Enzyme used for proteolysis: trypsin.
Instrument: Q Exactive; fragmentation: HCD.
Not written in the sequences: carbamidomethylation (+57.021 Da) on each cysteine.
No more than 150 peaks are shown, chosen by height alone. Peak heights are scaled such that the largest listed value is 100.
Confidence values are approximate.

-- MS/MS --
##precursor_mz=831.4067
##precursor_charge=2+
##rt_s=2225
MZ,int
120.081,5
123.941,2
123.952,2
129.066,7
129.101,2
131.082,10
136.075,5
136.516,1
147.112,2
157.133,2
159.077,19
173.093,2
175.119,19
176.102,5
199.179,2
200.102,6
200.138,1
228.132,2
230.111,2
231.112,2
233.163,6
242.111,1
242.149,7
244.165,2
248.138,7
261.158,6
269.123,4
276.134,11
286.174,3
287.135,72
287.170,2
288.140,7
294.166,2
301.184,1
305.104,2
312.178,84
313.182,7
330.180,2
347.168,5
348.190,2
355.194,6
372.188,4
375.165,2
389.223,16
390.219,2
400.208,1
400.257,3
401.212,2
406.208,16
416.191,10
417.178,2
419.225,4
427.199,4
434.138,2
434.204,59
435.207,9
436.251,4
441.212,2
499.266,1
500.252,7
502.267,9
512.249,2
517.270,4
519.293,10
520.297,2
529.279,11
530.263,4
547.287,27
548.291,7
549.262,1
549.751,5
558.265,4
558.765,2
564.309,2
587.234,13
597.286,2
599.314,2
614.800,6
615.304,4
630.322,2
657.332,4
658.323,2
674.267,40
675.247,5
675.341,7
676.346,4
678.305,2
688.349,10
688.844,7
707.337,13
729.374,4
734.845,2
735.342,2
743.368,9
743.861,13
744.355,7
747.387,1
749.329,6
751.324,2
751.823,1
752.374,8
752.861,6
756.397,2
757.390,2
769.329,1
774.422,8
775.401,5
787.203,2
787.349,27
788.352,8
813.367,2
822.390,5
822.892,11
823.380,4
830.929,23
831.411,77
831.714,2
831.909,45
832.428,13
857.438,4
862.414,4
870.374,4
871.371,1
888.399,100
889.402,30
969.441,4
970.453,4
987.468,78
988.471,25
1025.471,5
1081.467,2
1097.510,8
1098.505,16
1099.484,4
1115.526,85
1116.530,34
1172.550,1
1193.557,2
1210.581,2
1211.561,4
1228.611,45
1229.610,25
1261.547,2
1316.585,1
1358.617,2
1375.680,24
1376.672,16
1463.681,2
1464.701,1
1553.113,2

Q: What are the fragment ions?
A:
175.119 y1 +R
312.178 y2 +H
587.234 y4 +CD
674.267 y5 +S
787.349 y6 +L
888.399 y7 +T
987.468 y8 +V
1115.526 y9 +Q
558.265 y9^2+
1228.611 y10 +L
1375.680 y11 +F
688.349 y11^2+
752.374 y12^2+ +Q
159.077 b2 +SA
287.135 b3 +Q
434.204 b4 +F
547.287 b5 +L
675.341 b6 +Q
774.422 b7 +V
294.166 y2-H2O
1097.510 y9-H2O
1098.505 y9-NH3
549.262 y9-H2O^2+
549.751 y9-NH3^2+
743.368 y12-H2O^2+
743.861 y12-NH3^2+
269.123 b3-H2O
416.191 b4-H2O
417.178 b4-NH3
529.279 b5-H2O
530.263 b5-NH3
657.332 b6-H2O
658.323 b6-NH3
756.397 b7-H2O
757.390 b7-NH3
735.342 b13-H2O^2+
131.082 a2
406.208 a4
519.293 a5
822.892 precursor-NH3^2+
831.411 precursor^2+
200.102 internal AQ
200.138 internal QV-CO
228.132 internal QV
233.163 internal FL-CO
242.149 internal LQ
248.138 internal QF-CO
261.158 internal FL
276.134 internal QF
347.168 internal AQF
120.081 immonium F
288.140 b3 isotope
313.182 y2 isotope
435.207 b4 isotope
520.297 a5 isotope
548.291 b5 isotope
558.765 y9^2+ isotope
676.346 b6 isotope
788.352 y6 isotope
831.909 precursor^2+ isotope
889.402 y7 isotope
988.471 y8 isotope
1116.530 y9 isotope
1229.610 y10 isotope
1376.672 y11 isotope

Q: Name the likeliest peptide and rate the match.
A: SAQFLQVTLSCDHR
Assignment confidence: near certain, 99%

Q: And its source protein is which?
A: dihydrolipoyllysine-residue acetyltransferase (PSYICH_LOCUS13433, A0A9P0D801), residues 468 to 481.

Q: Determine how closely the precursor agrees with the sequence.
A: Computed m/z 831.4068, giving -0.2 ppm error.

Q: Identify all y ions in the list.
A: y1, y2, y4, y5, y6, y7, y8, y9, y10, y11 and y12.

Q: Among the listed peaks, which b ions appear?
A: b2, b3, b4, b5, b6 and b7.